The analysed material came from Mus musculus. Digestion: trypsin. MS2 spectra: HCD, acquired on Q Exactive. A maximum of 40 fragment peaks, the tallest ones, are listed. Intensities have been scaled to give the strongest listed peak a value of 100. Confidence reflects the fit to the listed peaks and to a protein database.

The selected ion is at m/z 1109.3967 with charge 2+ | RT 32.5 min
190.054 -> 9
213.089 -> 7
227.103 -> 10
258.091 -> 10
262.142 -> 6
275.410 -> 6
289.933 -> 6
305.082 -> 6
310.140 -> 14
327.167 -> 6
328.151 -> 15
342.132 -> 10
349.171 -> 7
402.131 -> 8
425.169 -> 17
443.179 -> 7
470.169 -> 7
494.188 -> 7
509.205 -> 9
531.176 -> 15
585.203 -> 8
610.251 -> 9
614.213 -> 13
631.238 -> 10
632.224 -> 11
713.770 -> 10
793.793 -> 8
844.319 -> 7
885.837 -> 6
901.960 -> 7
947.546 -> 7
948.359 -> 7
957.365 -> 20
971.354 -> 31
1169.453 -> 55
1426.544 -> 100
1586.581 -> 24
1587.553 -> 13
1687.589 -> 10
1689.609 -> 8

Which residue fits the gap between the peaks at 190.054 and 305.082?
A residue mass of 115.027, that of aspartate (D), matches the observed gap of 115.028.

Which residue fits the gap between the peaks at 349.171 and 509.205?
For a gap of 160.034, the match is cysteine (C) with carbamidomethylation, with residue mass 160.031.

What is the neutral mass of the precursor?
First m/z − 1.00728, then × 2: 2216.779 Da.

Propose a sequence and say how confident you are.
(+42.01)-M(+15.99)DPETC(+57.02)PC(+57.02)PTGGSC(+57.02)TC(+57.02)SDK
Assignment confidence: very strong, 99%

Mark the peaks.
1426.544: y13; 1169.453: y11; 971.354: y9; 1586.581: y14; 957.365: y17++; 531.176: b4; 328.151: PET internal; 310.140: PET-H2O internal; 614.213: b5-H2O; 632.224: b5; 713.770: y13++; 342.132: DPE internal; 227.103: PE internal; 258.091: C(+57.02)P internal; 1687.589: y15; 509.205: y4; 610.251: y5; 190.054: b1; 402.131: b3; 793.793: y14++; 349.171: y3; 443.179: DPET internal; 948.359: y17-H2O++; 213.089: DP internal; 844.319: y15++; 262.142: y2; 305.082: b2

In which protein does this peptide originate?
Metallothionein-3 (Mt3, P28184), residues 1 to 19.